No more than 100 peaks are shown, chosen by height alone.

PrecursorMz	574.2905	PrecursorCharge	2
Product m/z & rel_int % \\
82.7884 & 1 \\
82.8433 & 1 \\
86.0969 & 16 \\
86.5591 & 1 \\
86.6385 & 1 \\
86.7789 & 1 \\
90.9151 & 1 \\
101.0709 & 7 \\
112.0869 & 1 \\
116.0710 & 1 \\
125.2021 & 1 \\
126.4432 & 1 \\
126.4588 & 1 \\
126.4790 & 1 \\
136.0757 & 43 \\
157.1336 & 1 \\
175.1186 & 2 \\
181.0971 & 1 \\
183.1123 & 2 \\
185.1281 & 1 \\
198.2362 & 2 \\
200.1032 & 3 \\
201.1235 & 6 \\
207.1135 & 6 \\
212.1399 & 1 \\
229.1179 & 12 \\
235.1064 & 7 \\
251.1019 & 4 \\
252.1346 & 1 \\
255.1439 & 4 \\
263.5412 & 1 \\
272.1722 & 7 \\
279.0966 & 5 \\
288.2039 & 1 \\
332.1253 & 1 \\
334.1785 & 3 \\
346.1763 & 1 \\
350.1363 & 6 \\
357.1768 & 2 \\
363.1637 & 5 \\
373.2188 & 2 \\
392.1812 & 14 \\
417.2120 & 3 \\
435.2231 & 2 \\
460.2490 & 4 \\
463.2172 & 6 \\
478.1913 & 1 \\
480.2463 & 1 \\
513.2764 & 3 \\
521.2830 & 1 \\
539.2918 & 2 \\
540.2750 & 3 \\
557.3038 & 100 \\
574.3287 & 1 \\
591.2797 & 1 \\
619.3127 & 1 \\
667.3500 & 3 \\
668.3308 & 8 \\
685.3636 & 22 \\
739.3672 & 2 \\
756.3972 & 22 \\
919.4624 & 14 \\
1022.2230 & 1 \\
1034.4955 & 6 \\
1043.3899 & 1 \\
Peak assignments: 175.1186 [y1 +R], 272.1722 [y2 +P], 373.2188 [y3 +T], 460.2490 [y4 +S], 557.3038 [y5 +P], 685.3636 [y6 +Q], 756.3972 [y7 +A], 919.4624 [y8 +Y], 1034.4955 [y9 +D], 229.1179 [b2 +LD], 392.1812 [b3 +Y], 463.2172 [b4 +A], 591.2797 [b5 +Q], 255.1439 [y2-NH3], 539.2918 [y5-H2O], 540.2750 [y5-NH3], 667.3500 [y6-H2O], 668.3308 [y6-NH3], 334.1785 [y6-H2O²⁺], 739.3672 [y7-NH3], 201.1235 [a2], 435.2231 [a4], 200.1032 [internal AQ], 207.1135 [internal YA-CO], 235.1064 [internal YA], 251.1019 [internal DY-CO], 279.0966 [internal DY], 350.1363 [internal DYA], 363.1637 [internal YAQ], 478.1913 [internal DYAQ], 86.0969 [L/I immonium], 101.0709 [Q immonium], 112.0869 [R-NH3 immonium], 136.0757 [Y immonium]
Candidate: LDYAQPSTPR
Match probability: 99%
Elemental formula: C50H78N14O17
Calculated monoisotopic mass: 1146.5669 Da
Intensity explained: 91%
Bond coverage: 9 of 9
Organism: Sordaria macrospora

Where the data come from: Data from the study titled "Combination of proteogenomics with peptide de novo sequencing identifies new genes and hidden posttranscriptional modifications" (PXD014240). Taxonomy: Sordaria macrospora. Sample conditions: strain: R19027 (wild type); genotype: wild type; genome: PRJNA391581; material: mycelium; time: 7 days; medium: BMM liquid medium; method: trypsin digestion, pH 8. The protease here was trypsin.